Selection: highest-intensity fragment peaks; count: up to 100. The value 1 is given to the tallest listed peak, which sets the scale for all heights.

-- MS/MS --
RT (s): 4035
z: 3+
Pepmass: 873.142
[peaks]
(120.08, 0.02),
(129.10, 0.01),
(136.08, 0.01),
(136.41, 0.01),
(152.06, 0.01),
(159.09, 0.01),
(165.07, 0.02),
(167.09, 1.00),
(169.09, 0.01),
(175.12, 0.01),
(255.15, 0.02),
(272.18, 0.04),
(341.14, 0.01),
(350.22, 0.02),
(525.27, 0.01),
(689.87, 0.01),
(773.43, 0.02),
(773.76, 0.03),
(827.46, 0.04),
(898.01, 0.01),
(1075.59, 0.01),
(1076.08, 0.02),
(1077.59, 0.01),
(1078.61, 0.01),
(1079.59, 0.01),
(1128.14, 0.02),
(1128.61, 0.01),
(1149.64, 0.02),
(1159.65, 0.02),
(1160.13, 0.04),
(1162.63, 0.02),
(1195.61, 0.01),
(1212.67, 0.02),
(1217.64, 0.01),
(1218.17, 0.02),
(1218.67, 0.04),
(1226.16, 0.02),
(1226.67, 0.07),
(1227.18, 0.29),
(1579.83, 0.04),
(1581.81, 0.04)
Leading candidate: WLPAGDALLQM[Oxidation]ITIHLPSPVTAQK isolated at M+1, 45%; else WLPAGDALLQ[Deamidated]M[Oxidation]ITIHLPSPVTAQK, 10%
The extra dalton could be deamidation or an isotope peak.
Measured neutral mass: 2616.404 Da (M+1 peak)
Peak assignments for the first candidate:
mz,ion
827.46,y8
1077.59,y10
129.10,y1-H2O
1162.63,b22-H2O^2
1226.67,b23-H2O^2
272.18,a2
159.09,imm. W
1227.18,b23-H2O^2+i

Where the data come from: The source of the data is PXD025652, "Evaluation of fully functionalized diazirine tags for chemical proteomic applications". The sample is from Homo sapiens. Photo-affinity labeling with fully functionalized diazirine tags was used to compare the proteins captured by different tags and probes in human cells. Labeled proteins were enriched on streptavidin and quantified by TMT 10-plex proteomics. Digestion of the proteins employed trypsin. The fragmentation method was HCD, and the measurements were made on Orbitrap Fusion Lumos.